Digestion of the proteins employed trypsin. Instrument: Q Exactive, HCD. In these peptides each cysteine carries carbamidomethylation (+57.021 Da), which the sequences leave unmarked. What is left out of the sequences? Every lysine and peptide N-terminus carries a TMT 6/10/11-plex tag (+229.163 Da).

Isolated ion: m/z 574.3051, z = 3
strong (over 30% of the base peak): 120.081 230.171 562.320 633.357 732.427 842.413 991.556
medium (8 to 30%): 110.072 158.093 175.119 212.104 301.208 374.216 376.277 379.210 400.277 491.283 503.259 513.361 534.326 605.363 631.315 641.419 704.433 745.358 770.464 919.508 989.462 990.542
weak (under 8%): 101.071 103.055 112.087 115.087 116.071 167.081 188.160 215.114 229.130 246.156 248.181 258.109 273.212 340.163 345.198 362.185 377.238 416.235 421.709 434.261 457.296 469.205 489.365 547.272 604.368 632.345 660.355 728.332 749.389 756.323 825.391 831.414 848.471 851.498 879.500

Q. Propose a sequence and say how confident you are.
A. FGGAAVFPNQEQAR
Estimated probability: 0.99

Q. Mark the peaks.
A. 101.071 = immonium Q, 112.087 = immonium R-NH3, 120.081 = immonium F, 158.093 = y1-NH3+, 175.119 = y1+, 212.104 = int. PN, 229.130 = y2-NH3+, 230.171 = whole tag, 246.156 = y2+, 258.109 = int. QE, 340.163 = int. PNQ, 374.216 = y3+, 377.238 = b1+, 421.709 = y7++, 434.261 = b2+, 469.205 = int. PNQE, 491.283 = b3+, 503.259 = y4+, 534.326 = a4+, 562.320 = b4+, 605.363 = a5+, 631.315 = y5+, 633.357 = b5+, 704.433 = a6+, 728.332 = y6-NH3+, 732.427 = b6+, 745.358 = y6+, 825.391 = y7-NH3+, 842.413 = y7+, 851.498 = a7+, 879.500 = b7+
Looks chimeric with: AVLQEFGR/2 at m/z 574.84, with 379.210 = y3+, 400.277 = b2+, 513.361 = b3+, 641.419 = b4+, 770.464 = b5+